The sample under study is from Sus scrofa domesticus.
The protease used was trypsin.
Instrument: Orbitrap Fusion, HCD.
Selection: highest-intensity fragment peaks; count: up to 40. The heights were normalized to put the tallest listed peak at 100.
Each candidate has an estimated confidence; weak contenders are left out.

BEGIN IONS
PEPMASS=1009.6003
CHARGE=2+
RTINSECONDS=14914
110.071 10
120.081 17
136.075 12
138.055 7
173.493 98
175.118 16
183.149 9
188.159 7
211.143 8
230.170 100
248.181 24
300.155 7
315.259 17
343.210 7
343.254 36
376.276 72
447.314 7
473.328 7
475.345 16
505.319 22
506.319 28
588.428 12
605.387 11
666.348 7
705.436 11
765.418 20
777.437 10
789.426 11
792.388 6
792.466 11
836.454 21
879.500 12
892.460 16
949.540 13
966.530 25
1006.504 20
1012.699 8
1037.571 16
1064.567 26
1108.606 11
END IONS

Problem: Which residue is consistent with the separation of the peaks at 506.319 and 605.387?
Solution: The residue mass of valine (V) is 99.068, which matches the gap of 99.068.

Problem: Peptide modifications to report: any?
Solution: Yes (a TMT 6/10/11-plex tag on the N-terminus and a TMT 6/10/11-plex tag on K14).

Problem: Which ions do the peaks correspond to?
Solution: y1 +K[TMT6plex] = 376.276, y2 +V = 475.345, y3 +I = 588.428, y7 = 1012.699, b1 +[TMT6plex]-I = 343.254, b2 +Y = 506.319, b3 +V = 605.387, b5 +GD = 777.437, b6 +D = 892.460, b7 +N = 1006.504, a1 = 315.259, imm Y = 136.075, whole tag = 230.170

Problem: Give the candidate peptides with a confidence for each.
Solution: [TMT6plex]-IYVGDDNPLTLIVK[TMT6plex], probability 99%

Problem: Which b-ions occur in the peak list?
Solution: b1, b2, b3, b5, b6 and b7.

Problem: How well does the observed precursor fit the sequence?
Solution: Calculation gives m/z 1009.6005, hence an error of -0.2 ppm.

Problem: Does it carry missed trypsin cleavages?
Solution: Missed sites: 0.